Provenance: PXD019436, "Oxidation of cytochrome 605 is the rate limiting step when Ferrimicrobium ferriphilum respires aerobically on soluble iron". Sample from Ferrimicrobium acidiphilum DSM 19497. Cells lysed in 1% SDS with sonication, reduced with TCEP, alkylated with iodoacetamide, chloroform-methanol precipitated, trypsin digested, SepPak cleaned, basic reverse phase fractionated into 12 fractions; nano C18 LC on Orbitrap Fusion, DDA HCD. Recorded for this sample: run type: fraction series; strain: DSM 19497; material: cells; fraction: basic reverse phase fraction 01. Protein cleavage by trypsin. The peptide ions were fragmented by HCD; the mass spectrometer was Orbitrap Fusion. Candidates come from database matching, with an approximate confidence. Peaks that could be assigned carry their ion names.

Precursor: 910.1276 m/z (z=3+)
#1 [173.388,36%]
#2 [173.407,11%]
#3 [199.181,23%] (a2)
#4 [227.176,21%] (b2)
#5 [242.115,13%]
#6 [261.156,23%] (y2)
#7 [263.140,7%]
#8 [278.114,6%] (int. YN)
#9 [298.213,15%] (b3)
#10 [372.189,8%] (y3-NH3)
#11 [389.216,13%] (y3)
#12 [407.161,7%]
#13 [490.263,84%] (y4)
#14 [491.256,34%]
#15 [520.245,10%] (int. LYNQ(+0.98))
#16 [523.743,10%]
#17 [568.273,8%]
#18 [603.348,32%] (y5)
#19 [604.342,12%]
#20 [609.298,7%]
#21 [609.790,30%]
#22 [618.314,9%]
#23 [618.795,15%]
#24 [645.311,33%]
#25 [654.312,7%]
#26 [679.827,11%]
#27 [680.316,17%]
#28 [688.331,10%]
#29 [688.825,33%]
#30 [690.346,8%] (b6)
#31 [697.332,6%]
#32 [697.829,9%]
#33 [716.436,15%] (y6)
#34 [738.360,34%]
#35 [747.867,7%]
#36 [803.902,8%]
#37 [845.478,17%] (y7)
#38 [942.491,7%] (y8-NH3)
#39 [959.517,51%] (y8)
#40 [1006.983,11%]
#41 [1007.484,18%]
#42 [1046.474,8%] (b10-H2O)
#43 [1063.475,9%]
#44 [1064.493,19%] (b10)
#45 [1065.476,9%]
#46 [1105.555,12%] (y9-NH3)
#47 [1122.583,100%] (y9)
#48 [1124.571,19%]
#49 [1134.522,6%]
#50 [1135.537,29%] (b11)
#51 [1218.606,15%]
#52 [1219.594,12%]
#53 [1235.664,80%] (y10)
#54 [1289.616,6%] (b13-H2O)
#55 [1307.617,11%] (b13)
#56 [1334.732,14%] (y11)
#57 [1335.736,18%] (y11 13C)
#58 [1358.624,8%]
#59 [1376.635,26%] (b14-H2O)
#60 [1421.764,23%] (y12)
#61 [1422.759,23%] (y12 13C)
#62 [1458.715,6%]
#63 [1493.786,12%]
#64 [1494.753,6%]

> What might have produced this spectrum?
  LIAYNDQ(+0.98)SSAATASVLYNQ(+0.98)LITQNK - 0.85
  LIAYN(+0.98)DQSSAATASVLYNQ(+0.98)LITQNK - 0.05
The fragments leave the site open.

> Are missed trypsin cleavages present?
The peptide contains none.

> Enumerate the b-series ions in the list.
b2, b3, b6, b10, b11 and b13.

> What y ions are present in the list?
y2, y3, y4, y5, y6, y7, y8, y9, y10, y11 and y12.

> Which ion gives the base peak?
Peak m/z 1122.583 -> y9: the last 9 residues (YNQLITQNK), charge 1+.